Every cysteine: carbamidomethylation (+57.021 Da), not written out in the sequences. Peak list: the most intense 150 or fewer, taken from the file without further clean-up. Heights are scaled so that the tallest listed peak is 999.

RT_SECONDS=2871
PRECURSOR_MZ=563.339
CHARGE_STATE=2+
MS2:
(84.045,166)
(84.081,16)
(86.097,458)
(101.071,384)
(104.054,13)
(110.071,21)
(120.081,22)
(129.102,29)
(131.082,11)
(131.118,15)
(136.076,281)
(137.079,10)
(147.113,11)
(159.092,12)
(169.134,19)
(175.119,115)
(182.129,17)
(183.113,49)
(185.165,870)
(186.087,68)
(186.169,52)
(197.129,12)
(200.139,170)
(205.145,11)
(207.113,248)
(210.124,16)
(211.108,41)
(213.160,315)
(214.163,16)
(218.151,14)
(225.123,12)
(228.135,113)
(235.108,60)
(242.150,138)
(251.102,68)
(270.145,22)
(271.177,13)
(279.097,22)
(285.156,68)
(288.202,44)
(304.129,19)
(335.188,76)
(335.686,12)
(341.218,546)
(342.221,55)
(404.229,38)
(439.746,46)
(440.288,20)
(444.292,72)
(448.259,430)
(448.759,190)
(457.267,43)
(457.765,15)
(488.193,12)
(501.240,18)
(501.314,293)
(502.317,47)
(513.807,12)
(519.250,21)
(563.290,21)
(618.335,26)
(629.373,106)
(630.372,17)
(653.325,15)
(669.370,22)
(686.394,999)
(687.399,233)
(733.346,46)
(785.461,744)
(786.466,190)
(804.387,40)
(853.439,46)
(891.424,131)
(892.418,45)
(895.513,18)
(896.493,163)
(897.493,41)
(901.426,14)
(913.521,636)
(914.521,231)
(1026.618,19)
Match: VIQVGQGGVIR 99%
Theoretical neutral mass: 1124.6666 Da
Intensity explained: 77%
Residues whose order the peaks leave open: G8-V9
Peak annotations: y1 = 175.119 | y2 = 288.202 | y4 = 444.292 | y5 = 501.314 | y6 = 629.373 | y7 = 686.394 | y8 = 785.461 | y9 = 913.521 | y9^2+ = 457.267 | y10^2+ = 513.807 | b2 = 213.160 | b3 = 341.218 | b4 = 440.288 | y2-17 = 271.177 | y7-17 = 669.370 | y7-17^2+ = 335.188 | y9-17 = 896.493 | a2 = 185.165 | int GQ = 186.087 | int QV-28 = 200.139 | int QV = 228.135 | int IQ = 242.150 | int QVG = 285.156 | imm Q-17 = 84.045 | imm L/I = 86.097 | imm Q = 101.071 | a2 iso1 = 186.169 | b2 iso1 = 214.163 | y7-17^2+ iso1 = 335.686 | b3 iso1 = 342.221 | y9^2+ iso1 = 457.765 | y5 iso1 = 502.317 | y6 iso1 = 630.372 | y7 iso1 = 687.399 | y8 iso1 = 786.466 | y9-17 iso1 = 897.493 | y9 iso1 = 914.521

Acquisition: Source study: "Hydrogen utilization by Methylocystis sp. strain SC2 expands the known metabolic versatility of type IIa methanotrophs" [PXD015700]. The sample material stems from Methylocystis hydrogenophila. The sample: strain: SC2; material: cells. Protease for the digest: trypsin. Instrument for these spectra: Q Exactive.